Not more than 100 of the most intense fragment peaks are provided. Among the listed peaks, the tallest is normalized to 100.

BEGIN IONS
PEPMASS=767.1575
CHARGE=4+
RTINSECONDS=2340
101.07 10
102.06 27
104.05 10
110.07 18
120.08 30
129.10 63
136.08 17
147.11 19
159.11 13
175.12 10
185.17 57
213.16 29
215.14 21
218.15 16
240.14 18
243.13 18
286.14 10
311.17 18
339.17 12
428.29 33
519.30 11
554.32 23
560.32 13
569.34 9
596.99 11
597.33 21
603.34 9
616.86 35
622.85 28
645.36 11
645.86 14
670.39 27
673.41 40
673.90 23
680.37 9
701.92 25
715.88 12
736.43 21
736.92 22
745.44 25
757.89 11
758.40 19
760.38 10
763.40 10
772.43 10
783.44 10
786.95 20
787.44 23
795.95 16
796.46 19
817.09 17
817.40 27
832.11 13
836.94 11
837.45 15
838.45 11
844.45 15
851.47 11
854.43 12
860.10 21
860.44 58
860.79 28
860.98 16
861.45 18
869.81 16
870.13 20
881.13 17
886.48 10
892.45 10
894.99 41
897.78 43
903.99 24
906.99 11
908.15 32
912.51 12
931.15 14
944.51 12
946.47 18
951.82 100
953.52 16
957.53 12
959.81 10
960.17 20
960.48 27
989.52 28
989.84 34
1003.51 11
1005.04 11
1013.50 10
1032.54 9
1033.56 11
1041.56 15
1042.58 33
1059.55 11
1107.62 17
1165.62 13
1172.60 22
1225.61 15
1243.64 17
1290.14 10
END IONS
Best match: VLMDLFEREFIEIADHPDVHKDKIR, secure
Mods: none
Molecular formula: C138H217N37O40S
Calculated monoisotopic mass: 3064.5804 Da
Bonds covered: 12 of 24
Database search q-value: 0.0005
Fragment ions: 175.12 (y1); 1107.62 (y9); 554.32 (y9(2+)); 622.85 (y10(2+)); 680.37 (y11(2+)); 715.88 (y12(2+)); 772.43 (y13(2+)); 836.94 (y14(2+)); 832.11 (y20(3+)); 869.81 (y21(3+)); 908.15 (y22(3+)); 951.82 (y23(3+)); 989.52 (y24(3+)); 213.16 (b2); 763.40 (y13-H2O(2+)); 1165.62 (y19-NH3(2+)); 185.17 (a2); 102.06 (imm E); 104.05 (imm M); 110.07 (imm H); 120.08 (imm F)

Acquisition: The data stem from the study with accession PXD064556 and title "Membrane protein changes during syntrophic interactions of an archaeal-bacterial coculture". Species in the dataset: Nitratidesulfovibrio vulgaris str. Hildenborough and Methanococcus maripaludis S2. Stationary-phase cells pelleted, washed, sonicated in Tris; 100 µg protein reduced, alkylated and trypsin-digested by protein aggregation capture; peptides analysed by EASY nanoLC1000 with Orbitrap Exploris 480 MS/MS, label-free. Protein cleavage by trypsin. For these measurements the instrument was Orbitrap Exploris 480 and fragmentation was done by HCD.